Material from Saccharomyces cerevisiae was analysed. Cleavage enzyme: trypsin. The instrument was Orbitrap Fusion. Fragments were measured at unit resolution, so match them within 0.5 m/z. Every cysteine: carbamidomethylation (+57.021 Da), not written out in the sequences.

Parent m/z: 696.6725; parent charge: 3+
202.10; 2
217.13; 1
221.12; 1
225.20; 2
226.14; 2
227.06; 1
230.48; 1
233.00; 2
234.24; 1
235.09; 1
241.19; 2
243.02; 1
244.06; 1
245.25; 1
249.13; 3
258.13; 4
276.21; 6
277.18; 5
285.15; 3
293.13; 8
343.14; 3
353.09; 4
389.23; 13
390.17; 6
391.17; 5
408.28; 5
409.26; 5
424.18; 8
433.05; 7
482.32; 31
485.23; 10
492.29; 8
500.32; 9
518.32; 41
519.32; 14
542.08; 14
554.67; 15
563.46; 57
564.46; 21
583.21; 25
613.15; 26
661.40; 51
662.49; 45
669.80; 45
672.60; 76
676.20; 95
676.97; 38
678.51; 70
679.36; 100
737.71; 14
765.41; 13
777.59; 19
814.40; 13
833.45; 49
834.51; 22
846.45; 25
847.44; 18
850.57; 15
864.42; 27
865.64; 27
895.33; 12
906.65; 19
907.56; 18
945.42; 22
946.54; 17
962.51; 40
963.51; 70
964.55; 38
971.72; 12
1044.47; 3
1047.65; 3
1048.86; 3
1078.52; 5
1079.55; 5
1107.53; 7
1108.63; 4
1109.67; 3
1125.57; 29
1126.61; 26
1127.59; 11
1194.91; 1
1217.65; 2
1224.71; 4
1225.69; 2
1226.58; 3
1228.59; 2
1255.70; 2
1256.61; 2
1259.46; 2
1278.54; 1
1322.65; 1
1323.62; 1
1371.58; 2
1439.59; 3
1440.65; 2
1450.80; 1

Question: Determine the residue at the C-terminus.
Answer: Lysine, symbol K.

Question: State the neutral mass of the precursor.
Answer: 2086.996 Da; that is (m/z − 1.00728) times 3.

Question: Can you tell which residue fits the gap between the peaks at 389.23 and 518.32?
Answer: Here the gap is 129.09, a match for glutamate (E) with its residue mass of 129.04.

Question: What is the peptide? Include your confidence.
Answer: {"IYNTEGSVVYEDSLELEK": "99%"}

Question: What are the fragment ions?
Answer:
m/z 249.13: a2
m/z 258.13: y2-H2O
m/z 276.21: y2
m/z 389.23: y3
m/z 482.32: b9++
m/z 492.29: b4
m/z 500.32: y4-H2O
m/z 518.32: y4
m/z 519.32: y4 iso1
m/z 563.46: y9++
m/z 613.15: y10++
m/z 678.51: b6
m/z 765.41: b7
m/z 833.45: y7
m/z 834.51: y7 iso1
m/z 846.45: b8-H2O
m/z 850.57: b15++
m/z 864.42: b8
m/z 906.65: y16++
m/z 945.42: y8-NH3 or b9-H2O
m/z 962.51: y8
m/z 963.51: b9
m/z 964.55: b9 iso1
m/z 971.72: b17++
m/z 1107.53: y9-H2O
m/z 1108.63: y9-H2O iso1
m/z 1125.57: y9
m/z 1224.71: y10
m/z 1225.69: y10 iso1
m/z 1255.70: b11
m/z 1256.61: b11 iso1
m/z 1439.59: b13-H2O

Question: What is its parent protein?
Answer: Transcription regulatory protein SNF2 (SNF2, P22082), residues 1629 to 1646.

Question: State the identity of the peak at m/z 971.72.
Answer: m/z: 971.72 | Ion: b17++ | Description: the first 17 residues (IYNTEGSVVYEDSLELE), charge 2+

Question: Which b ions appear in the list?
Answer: b4, b6, b7, b8, b9, b11, b15 and b17.